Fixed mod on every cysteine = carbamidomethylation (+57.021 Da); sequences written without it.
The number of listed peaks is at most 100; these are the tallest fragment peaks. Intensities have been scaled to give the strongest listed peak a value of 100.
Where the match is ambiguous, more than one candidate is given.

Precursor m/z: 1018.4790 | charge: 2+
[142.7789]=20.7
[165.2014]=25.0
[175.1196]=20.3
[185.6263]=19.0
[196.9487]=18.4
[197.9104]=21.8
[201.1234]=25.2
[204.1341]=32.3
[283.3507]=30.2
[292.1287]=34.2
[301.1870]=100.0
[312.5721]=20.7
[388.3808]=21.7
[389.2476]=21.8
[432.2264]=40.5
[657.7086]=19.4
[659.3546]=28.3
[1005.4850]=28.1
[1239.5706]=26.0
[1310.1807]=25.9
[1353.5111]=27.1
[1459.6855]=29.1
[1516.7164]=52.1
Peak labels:
* 201.1234 = a2+
* 204.1341 = y2+
* 292.1287 = YQ internal
* 301.1870 = y3+
* 432.2264 = y4+
* 659.3546 = y7+
* 1005.4850 = y10+
* 1459.6855 = y14+
* 1516.7164 = y15+
Match: EVYQGPELDCSVGGLMPGK 90%
PTMs: only the fixed ones | Monoisotopic mass: 2034.9391 Da | Precursor mass error: +2.2 ppm | Intensity explained: 54% | Cleavages seen: 7 of 18 | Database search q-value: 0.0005 | Precursor neutral mass: 2034.943 Da

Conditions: Species sampled: Dicentrarchus labrax. Sample conditions: material: liver; time: 85 days of feeding. Peptides were produced with trypsin as the protease. The instrument in this experiment was Q Exactive.